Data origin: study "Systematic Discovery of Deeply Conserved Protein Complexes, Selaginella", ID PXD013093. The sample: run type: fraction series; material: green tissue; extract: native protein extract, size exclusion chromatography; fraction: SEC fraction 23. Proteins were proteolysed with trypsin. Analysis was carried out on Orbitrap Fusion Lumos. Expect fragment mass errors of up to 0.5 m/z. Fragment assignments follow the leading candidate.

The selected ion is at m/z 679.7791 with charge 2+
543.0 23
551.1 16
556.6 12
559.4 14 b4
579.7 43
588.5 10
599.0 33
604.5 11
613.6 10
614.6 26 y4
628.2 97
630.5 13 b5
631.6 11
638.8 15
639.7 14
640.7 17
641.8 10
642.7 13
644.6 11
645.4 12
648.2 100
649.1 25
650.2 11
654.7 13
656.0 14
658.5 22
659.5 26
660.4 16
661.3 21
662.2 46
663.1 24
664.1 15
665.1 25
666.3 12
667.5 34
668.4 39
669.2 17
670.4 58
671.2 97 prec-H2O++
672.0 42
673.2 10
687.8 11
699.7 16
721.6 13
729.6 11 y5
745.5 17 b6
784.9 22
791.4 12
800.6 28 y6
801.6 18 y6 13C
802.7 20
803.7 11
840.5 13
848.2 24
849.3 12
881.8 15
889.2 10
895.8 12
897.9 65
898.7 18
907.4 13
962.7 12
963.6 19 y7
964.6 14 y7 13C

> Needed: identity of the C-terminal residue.
Arginine [R].

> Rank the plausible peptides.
{"(pyro)-QM(ox)HYADFYER": "highly likely"}